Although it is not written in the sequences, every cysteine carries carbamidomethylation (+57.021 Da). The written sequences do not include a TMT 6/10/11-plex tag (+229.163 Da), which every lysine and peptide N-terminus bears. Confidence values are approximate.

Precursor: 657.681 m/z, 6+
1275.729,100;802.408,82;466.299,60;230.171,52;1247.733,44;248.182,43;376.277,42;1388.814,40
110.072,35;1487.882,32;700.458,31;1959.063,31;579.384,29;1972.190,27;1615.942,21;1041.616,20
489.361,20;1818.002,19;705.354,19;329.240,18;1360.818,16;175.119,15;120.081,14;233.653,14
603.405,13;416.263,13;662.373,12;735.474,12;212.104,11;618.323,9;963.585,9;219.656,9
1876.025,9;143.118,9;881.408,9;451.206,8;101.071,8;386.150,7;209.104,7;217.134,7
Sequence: YSFKGPHLVQSDGTVPFWAHAGNAIPSSDQIR, 90%
Mods: only the fixed ones
Chemical formula: C174[13C]8H272N46[15N]2O50
Matched intensity: 56%
Peak assignments: 101.071 imm(Q) | 110.072 imm(H) | 120.081 imm(F) | 175.119 y_1+ | 209.104 internal AH | 230.171 cleaved tag | 416.263 y_3+ | 618.323 y_5+ | 705.354 y_6+ | 802.408 y_7+ | 1041.616 b_5+ | 1247.733 a_7+ | 1275.729 b_7+ | 1360.818 a_8+ | 1388.814 b_8+ | 1487.882 b_9+ | 1615.942 b_10+ | 1818.002 b_12+

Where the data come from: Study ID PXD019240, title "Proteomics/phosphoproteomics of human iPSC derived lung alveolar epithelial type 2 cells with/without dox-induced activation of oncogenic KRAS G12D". The sample is from Homo sapiens. Sample details: strain: iPSC line with NKX2-1 GFP and SFTPC tdTomato reporters; material: iPSC-derived alveolar epithelial type 2 cells; genotype: doxycycline-inducible KRAS G12D in AAVS1; extract: whole proteome; tmt mix: doxycycline vs vehicle. Protease: trypsin. These spectra were measured on Q Exactive HF-X. Fragments with a clear isotope pattern were recalculated as singly charged ions.